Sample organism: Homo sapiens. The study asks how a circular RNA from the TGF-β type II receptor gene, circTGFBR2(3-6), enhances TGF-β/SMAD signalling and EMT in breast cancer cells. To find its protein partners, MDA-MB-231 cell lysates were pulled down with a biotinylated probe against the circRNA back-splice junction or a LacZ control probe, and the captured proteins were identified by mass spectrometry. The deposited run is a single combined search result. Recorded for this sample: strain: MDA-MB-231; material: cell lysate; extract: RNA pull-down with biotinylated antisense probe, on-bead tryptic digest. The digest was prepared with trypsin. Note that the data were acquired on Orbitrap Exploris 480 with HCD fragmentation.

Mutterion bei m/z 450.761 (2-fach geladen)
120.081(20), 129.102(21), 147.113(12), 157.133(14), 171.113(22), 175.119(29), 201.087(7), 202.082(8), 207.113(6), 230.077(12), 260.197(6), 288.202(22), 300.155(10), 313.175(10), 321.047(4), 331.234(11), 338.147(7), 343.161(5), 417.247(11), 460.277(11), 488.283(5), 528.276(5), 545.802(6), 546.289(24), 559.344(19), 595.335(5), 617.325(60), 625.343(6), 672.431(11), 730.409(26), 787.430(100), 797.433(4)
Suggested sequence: IGLAEEIR
Reliability: confident, 99%
Modified residues: none; Elemental formula: C39H69N11O13; Calculated monoisotopic mass: 899.5076 Da; Explained intensity: 59%; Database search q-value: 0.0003; Protein: Acetyl-CoA carboxylase 1 (ACACA, Q13085); Position in protein: 1724-1731; Precursor neutral mass: 899.507 Da; Order taken from the database: none
Ions assigned:
787.43,y7
617.33,y5
175.12,y1
730.41,y6
546.29,y4
288.20,y2
171.11,b2
417.25,y3
201.09,int(AE)
528.28,y4-H2O